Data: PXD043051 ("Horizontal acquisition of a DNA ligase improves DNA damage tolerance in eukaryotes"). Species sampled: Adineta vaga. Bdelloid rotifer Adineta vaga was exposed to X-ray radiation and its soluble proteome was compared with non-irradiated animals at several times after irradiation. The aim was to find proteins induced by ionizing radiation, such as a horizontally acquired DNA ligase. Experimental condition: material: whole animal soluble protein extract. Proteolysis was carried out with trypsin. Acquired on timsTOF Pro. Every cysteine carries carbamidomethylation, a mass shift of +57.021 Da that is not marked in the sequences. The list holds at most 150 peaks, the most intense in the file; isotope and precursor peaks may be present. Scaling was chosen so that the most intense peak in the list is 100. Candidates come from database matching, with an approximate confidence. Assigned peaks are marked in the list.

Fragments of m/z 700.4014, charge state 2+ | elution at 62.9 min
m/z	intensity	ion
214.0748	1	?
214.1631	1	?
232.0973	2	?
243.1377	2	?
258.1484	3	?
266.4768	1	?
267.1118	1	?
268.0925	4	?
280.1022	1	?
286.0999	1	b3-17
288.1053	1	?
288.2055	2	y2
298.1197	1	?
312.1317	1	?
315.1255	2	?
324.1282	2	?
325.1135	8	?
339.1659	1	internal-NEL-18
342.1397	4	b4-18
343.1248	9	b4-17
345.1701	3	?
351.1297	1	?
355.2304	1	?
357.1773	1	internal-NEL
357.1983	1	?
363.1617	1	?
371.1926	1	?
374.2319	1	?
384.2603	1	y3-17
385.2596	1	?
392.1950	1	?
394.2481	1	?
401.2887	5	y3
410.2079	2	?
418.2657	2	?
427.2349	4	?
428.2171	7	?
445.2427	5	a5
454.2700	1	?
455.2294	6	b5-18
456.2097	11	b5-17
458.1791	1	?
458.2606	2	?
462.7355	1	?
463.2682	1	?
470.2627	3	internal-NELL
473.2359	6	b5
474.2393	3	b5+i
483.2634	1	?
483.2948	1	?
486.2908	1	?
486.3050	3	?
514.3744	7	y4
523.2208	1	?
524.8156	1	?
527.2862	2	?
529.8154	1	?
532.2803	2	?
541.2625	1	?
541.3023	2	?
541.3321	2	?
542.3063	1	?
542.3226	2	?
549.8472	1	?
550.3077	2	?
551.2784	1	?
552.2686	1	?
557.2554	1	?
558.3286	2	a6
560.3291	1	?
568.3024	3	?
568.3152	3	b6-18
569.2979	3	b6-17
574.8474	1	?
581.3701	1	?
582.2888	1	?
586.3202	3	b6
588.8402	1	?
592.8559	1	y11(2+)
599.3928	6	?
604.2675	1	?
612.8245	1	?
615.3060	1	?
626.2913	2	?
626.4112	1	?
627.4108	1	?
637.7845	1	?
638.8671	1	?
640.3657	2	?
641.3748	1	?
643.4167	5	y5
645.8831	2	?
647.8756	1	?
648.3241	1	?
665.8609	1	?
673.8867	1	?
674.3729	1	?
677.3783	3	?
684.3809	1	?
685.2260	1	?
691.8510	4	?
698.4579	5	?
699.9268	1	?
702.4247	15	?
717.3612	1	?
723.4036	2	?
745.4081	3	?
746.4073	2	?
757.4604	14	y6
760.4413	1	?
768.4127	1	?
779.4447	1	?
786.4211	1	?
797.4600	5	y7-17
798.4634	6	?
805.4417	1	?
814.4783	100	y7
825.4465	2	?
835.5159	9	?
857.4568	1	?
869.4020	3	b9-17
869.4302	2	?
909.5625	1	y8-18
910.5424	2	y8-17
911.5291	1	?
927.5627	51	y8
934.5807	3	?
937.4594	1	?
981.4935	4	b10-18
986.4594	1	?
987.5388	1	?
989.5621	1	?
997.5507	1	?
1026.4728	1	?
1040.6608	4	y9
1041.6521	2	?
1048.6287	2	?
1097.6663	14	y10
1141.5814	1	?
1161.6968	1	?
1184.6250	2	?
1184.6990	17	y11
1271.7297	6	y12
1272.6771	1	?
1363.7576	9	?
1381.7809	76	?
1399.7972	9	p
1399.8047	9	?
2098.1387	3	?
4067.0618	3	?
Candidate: QSSGLIGNELLLR
Match confidence: very strong, 99%
Runners-up: nothing close
Modifications: none
Calculated mass: 1398.7831 Da